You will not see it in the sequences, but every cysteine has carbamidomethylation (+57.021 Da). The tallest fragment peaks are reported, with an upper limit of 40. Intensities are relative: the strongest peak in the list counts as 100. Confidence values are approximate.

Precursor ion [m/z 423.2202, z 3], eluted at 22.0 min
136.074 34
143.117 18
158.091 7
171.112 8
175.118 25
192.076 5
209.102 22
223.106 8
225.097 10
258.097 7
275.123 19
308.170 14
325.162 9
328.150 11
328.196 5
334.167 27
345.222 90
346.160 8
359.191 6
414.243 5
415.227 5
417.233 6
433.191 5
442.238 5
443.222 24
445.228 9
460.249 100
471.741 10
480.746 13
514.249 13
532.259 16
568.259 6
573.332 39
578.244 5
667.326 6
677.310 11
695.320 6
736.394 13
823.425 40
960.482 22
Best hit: VAHHSYLDGLR - 0.99
PTMs: none | Mass error: -6.4 ppm | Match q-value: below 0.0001 | Organism: Flavobacterium johnsoniae | Precursor neutral mass: 1266.639 Da
Identified fragments: 175.118 is y1+ | 345.222 is y3+ | 460.249 is y4+ | 573.332 is y5+ | 736.394 is y6+ | 823.425 is y7+ | 960.482 is y8+ | 480.746 is y8++ | 171.112 is b2+ | 308.170 is b3+ | 445.228 is b4+ | 532.259 is b5+ | 695.320 is b6+ | 158.091 is y1-NH3+ | 328.196 is y3-NH3+ | 442.238 is y4-H2O+ | 443.222 is y4-NH3+ | 471.741 is y8-H2O++ | 514.249 is b5-H2O+ | 677.310 is b6-H2O+ | 143.117 is a2+ | 417.233 is a4+ | 667.326 is a6+ | 209.102 is internal-AH | 225.097 is internal-HS | 275.123 is internal-HH | 346.160 is internal-AHH | 433.191 is internal-AHHS | 136.074 is imm. Y

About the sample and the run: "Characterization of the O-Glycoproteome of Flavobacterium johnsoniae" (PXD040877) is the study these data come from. The sample originates from Flavobacterium johnsoniae UW101. Protease for the digest: trypsin. For these measurements the instrument was Orbitrap Fusion Lumos.